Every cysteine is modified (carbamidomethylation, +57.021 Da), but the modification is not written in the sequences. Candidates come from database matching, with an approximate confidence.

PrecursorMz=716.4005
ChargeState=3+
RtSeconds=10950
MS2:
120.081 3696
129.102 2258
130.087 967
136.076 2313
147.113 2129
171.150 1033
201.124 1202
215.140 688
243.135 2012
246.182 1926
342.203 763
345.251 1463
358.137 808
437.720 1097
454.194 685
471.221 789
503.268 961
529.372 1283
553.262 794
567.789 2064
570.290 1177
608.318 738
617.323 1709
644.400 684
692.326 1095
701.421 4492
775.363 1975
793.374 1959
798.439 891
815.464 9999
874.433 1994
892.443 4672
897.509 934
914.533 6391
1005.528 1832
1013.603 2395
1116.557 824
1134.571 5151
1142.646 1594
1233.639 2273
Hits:
  DKEFTATVLEVVNGDALVVK | 99%
Formula: C96H159N23O32; Calculated mass: 2146.1522 Da; Protein: Staphylococcal nuclease domain-containing protein 1 (Tudor-SN, D9N4J4); Residues: 319-338; Taxon: Bombyx mori; Neutral mass: 2146.180 Da; Stretches of unproven order: D1-A6, A16-L17
What each peak is:
Imm-F 120.081
y1-H2O 129.102
y1-NH3 130.087
y1 147.113
internal TV 201.124
internal LE-CO 215.140
internal LE 243.135
y2 246.182
internal VLE 342.203
y3 345.251
internal NGDA 358.137
b8-H2O(2+) 437.720
b9(2+) 503.268
y5 529.372
b10(2+) 567.789
b11-H2O(2+) 608.318
b11(2+) 617.323
y6 644.400
b6 692.326
y7 701.421
b7-H2O 775.363
b7 793.374
y8-NH3 798.439
y8 815.464
b8-H2O 874.433
b8 892.443
y9-NH3 897.509
y9 914.533
b9 1005.528
y10 1013.603
b10-H2O 1116.557
b10 1134.571
y11 1142.646
b11 1233.639

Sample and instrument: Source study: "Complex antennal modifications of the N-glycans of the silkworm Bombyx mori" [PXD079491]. Taxonomy: Bombyx mori. Experimental condition: extract: HILIC glycopeptide enrichment, trypsin in-solution digest. The protease here was trypsin. Measured on Q Exactive HF (HCD).